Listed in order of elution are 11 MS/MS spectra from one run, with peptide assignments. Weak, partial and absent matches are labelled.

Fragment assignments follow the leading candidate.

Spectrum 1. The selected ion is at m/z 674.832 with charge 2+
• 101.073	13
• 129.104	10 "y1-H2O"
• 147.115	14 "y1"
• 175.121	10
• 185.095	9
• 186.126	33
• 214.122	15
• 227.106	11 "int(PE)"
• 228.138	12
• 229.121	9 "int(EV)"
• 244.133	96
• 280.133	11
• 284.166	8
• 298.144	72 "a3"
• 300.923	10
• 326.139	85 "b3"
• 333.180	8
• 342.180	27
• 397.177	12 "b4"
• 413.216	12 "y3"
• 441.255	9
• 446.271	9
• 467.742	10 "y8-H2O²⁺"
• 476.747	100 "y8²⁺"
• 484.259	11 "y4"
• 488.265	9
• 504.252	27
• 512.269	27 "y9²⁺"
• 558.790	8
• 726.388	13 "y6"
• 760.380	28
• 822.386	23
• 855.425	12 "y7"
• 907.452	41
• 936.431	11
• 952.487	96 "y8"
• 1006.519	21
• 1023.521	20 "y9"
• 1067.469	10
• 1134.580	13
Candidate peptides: {"D(-h2o)EVAPEELAHEK": 0.60, "DE(-h2o)VAPEELAHEK": 0.30}
Source protein: Elongation factor Ts (tsf, A0A1D2K631)
Residues: 196-207
Taxon: Brochothrix thermosphacta

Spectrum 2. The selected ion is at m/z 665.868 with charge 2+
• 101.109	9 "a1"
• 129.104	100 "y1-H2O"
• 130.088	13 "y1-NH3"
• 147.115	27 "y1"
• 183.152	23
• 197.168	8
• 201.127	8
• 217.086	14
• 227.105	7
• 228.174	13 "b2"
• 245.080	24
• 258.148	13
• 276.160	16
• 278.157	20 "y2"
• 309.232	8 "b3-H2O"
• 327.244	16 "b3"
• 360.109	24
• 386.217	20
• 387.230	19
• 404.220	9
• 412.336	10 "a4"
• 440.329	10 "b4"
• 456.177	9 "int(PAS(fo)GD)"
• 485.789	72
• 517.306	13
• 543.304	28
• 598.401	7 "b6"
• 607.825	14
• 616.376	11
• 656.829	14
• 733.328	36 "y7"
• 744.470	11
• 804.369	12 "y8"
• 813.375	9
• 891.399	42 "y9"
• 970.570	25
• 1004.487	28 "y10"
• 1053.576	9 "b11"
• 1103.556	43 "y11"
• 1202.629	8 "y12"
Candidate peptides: {"KVVISAPAS(fo)GDMK": 0.85}
PTMs: formylation on S9
Calculated mass: 1329.6962 Da

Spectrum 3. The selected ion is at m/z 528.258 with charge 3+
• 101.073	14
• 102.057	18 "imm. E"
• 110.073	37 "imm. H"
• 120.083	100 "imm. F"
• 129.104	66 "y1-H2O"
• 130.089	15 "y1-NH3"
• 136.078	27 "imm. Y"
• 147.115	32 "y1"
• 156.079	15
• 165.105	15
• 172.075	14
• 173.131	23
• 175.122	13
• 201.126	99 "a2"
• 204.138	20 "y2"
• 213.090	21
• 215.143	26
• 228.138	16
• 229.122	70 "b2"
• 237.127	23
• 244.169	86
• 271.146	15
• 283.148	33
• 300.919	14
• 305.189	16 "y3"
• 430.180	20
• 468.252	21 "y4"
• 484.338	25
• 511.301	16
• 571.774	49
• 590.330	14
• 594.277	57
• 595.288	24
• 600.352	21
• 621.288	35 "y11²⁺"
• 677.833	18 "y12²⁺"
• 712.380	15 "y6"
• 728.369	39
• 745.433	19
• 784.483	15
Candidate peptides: {"VEISSDSH(ox)PFYTGK": 0.20, "VEISSDSHP(ox)FYTGK": 0.20}

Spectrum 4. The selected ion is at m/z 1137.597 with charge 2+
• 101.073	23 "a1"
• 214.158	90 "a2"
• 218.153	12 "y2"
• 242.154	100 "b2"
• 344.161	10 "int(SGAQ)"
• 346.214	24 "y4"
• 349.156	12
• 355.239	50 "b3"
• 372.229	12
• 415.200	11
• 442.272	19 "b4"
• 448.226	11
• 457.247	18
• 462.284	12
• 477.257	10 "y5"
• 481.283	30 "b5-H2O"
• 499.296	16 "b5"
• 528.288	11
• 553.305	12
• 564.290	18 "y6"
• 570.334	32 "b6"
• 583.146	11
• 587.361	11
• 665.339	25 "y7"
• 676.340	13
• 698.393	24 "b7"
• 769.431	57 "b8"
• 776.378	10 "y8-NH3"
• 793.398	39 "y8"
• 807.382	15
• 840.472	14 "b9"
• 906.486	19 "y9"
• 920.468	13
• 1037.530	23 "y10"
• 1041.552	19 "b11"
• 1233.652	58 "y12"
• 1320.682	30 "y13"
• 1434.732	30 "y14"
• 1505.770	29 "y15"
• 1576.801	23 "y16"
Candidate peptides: {"(cam)-AILSGAQAANSPVMIQTSMGAAK": 0.75}

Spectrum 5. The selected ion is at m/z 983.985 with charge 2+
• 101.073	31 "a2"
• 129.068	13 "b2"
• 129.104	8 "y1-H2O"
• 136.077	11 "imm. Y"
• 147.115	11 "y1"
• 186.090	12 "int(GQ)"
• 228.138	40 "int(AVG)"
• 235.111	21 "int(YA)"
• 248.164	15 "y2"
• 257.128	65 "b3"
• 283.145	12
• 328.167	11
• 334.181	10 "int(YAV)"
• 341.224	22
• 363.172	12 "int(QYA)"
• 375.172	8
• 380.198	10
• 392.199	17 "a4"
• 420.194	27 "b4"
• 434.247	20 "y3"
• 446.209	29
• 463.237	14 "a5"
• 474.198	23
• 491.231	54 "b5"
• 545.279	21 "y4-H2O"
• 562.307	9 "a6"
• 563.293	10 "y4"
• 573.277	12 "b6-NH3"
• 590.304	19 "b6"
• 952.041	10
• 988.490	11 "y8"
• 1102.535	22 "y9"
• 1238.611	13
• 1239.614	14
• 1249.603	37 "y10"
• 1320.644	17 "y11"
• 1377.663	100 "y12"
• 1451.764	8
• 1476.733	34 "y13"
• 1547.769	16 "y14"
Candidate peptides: {"AGQYAVGAFNTNN(-nh3)LEWTK": 0.35, "AGQYAVGAFNTN(-nh3)NLEWTK": 0.35, "AGQYAVGAFN(-nh3)TNNLEWTK": 0.05}

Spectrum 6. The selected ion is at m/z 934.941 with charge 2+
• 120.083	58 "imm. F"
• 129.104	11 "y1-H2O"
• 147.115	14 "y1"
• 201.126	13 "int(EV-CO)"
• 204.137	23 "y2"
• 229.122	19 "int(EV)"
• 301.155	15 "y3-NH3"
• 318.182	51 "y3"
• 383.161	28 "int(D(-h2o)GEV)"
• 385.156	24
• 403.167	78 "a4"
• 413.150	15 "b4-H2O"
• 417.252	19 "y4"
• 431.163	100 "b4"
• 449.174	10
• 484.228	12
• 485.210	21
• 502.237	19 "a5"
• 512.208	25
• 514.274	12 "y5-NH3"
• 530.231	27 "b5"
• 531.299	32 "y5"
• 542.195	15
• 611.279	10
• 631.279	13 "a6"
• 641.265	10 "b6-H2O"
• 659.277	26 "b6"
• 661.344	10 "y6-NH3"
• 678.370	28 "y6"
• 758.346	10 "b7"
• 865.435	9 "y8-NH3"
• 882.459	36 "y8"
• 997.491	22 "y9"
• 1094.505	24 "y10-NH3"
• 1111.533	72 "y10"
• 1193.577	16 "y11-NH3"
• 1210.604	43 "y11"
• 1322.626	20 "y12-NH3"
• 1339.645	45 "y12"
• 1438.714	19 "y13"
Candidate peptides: {"FD(-h2o)GEVEVNDGFFNVNGK": 0.60, "FDGE(-h2o)VEVNDGFFNVNGK": 0.30}

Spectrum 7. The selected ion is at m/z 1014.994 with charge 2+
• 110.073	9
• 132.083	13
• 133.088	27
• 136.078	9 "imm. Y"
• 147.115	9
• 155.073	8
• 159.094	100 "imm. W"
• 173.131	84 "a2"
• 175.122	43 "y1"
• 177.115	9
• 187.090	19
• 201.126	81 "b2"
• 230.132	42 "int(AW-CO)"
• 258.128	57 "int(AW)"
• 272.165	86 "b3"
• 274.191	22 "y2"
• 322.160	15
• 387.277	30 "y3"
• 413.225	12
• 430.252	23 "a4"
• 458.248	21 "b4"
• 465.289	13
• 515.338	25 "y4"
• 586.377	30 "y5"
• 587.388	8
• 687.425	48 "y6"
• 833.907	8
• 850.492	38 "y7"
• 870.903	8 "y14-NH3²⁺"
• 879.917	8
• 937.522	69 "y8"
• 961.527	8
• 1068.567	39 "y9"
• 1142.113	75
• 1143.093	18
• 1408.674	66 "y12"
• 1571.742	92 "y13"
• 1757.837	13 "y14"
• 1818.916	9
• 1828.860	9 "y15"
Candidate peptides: {"TVAWYD(-h2o)NEMSYTAQLVR": 0.60, "TVAWYDNE(-h2o)MSYTAQLVR": 0.30}

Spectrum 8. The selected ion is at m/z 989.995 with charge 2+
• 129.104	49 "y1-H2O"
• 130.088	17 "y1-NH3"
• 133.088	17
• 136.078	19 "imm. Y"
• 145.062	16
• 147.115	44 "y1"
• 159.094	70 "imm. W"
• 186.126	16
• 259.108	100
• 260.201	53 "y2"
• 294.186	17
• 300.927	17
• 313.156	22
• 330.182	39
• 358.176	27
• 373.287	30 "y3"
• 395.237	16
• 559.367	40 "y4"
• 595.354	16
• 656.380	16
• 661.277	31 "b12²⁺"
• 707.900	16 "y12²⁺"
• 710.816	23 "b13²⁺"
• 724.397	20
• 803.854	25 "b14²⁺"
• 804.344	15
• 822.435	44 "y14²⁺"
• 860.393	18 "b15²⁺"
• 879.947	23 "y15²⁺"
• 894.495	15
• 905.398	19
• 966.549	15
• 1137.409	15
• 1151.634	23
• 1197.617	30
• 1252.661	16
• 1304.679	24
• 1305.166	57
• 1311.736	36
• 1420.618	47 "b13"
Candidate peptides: {"YGN(deam)NDDRADDIAVWLLK": 0.95}
PTMs: deamidation on N3
Calculated mass: 1977.9432 Da

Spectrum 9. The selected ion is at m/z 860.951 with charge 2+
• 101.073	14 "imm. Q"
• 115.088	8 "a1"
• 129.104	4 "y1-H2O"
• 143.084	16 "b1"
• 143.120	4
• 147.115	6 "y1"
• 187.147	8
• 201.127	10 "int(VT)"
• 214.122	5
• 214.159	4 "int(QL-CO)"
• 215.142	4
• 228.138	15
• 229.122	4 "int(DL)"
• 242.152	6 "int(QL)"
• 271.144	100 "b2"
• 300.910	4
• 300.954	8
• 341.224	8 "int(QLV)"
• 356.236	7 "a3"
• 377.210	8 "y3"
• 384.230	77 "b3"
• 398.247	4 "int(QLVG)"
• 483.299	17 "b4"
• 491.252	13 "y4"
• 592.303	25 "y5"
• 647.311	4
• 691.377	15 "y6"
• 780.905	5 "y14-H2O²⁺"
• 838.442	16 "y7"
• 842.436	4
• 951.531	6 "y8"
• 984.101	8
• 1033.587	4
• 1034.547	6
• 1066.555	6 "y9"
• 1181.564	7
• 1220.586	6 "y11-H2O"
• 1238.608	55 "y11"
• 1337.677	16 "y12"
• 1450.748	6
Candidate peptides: {"(carb)-VQLVGDDLFVTNTEK": 0.90}
PTMs: carbamylation on the N-terminus
Calculated mass: 1719.8679 Da

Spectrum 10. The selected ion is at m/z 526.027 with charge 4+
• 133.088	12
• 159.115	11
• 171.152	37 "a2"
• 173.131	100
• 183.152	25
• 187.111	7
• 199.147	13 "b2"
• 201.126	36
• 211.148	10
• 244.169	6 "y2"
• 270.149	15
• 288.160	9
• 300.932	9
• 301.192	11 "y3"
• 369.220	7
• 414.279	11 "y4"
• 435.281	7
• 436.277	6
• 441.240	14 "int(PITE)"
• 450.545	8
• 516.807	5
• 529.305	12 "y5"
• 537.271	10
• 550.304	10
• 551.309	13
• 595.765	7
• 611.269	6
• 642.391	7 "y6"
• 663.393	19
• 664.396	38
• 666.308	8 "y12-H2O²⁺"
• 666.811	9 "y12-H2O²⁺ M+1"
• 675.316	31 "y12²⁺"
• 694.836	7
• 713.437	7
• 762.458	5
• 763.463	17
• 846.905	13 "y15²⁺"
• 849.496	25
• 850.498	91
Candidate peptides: {"VVPITEIPADWEALDIGPK + a calcium ion in place of two protons (+37.947 Da) (site open)": 0.90}
Source protein: Phosphoglycerate kinase (pgk, A0A1D2KJJ8)
Residues: 280-298
Taxon: Brochothrix thermosphacta

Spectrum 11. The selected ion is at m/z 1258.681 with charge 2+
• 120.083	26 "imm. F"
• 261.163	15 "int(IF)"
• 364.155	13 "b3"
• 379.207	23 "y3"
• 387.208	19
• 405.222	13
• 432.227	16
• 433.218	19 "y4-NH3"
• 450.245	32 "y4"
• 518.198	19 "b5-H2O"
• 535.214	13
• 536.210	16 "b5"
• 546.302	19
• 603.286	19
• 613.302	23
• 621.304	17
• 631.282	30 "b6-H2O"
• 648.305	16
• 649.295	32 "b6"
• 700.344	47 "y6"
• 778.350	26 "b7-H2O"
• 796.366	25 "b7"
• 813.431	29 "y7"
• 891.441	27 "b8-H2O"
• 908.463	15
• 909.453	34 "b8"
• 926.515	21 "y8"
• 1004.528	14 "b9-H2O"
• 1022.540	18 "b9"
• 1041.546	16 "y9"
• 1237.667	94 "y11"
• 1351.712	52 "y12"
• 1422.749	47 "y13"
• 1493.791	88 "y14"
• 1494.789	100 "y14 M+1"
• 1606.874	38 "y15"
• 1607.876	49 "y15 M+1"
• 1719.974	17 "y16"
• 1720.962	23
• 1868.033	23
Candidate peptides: {"TDFN(deam)GIFLIAANPVDILSYATMK at M+1": 0.90}
PTMs: deamidation on N4
Calculated mass: 2514.2716 Da
Source protein: L-lactate dehydrogenase (ldh, A0A2X0QQL6)
Residues: 114-136
Taxon: Brochothrix thermosphacta

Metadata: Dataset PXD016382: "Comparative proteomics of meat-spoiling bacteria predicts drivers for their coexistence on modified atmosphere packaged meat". The sample: material: bacterial cells; medium: meat simulation medium; time: exponential growth phase. The proteins underwent trypsin digestion. Data were collected with HCD fragmentation on Q Exactive HF-X.